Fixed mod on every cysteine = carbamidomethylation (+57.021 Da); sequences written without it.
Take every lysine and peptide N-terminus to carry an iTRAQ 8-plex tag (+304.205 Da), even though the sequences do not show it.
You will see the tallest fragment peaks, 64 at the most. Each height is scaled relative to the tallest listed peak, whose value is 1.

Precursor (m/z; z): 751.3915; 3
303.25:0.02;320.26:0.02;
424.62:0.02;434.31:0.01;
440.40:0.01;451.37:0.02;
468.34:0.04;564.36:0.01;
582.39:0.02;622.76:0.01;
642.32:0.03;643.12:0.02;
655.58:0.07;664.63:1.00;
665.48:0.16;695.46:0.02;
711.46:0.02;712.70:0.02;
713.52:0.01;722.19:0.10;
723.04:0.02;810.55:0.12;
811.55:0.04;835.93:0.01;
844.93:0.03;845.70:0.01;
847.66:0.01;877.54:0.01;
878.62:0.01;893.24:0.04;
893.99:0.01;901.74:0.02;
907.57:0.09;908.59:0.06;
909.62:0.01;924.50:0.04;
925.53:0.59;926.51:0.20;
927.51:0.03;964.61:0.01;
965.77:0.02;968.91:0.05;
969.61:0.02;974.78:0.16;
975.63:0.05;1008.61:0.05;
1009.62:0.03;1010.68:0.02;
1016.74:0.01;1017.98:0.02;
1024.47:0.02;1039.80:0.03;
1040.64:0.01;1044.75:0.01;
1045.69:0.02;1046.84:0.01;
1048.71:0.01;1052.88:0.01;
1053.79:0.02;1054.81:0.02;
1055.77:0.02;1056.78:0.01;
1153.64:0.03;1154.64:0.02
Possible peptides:
1) YNLDDYRTPVFIFER, 0.99
Modifications: only the fixed ones; Elemental formula: C98[13C]7H154N25[15N]O29; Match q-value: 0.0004; Neutral mass: 2251.153 Da
Ion assignments: y3 (451.37), b1 (468.34), b2 (582.39), y10-H2O++ (655.58), y10++ (664.63), b3 (695.46), y5 (711.46), y11++ or b9++ (722.19), y6 (810.55), y6 M+1 (811.55), b11++ (844.93), b12++ (901.74), y7 (907.57), y7 M+1 (908.59), b5 (925.53), b5 M+1 (926.51), b13++ (974.78), y8 (1008.61), y8 M+1 (1009.62), b14++ (1039.80)

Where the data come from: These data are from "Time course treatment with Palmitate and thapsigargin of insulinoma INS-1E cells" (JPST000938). The specimen is from Rattus rattus. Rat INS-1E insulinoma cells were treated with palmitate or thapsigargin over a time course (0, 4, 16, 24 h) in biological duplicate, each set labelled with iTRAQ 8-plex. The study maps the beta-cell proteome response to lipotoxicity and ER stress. Recorded for this sample: material: INS-1E insulinoma cells; strain: INS-1E. Proteolytic enzyme: trypsin. Spectra were acquired by CID fragmentation; the instrument was LTQ Orbitrap Velos. Fragment masses are of low resolution, good to about 0.5 m/z.